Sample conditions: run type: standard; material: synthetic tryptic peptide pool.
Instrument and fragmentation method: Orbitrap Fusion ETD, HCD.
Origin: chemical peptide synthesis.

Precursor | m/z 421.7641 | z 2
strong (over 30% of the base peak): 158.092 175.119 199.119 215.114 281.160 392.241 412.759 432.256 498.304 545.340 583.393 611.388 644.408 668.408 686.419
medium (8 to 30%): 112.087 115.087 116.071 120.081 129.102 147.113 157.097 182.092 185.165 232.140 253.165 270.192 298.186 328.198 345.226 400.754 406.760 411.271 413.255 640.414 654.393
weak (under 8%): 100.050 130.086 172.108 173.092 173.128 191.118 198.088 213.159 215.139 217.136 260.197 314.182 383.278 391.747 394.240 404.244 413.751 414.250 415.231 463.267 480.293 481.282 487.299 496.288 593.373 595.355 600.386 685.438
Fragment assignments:
| m/z | ion |
|---|---|
| 112.087 | Imm-R-NH3 |
| 158.092 | y1-NH3 |
| 175.119 | y1 |
| 185.165 | int. VL-CO |
| 199.119 | b1 |
| 213.159 | int. VL |
| 215.114 | y2-NH3 |
| 232.140 | y2 |
| 270.192 | a2 |
| 281.160 | b2-NH3 |
| 298.186 | b2 |
| 328.198 | y3-NH3 |
| 345.226 | y3 |
| 383.278 | a3 |
| 394.240 | b3-NH3 |
| 411.271 | b3 |
| 412.759 | precursor-H2O++ |
| 414.250 | y4-H2O |
| 415.231 | y4-NH3 |
| 432.256 | y4 |
| 480.293 | b4-H2O |
| 498.304 | b4 |
| 545.340 | y5 |
| 583.393 | a5 |
| 593.373 | b5-H2O |
| 611.388 | b5 |
| 640.414 | a6 |
| 644.408 | y6 |
| 668.408 | b6 |
Top candidate: (+42.01)-RVLSLGR
Match probability: 0.90
Precursor error: +0.3 ppm | Share of listed intensity explained: 72% | Backbone bonds with an ion: 6 of 6 | Order not fixed by the main ion series: none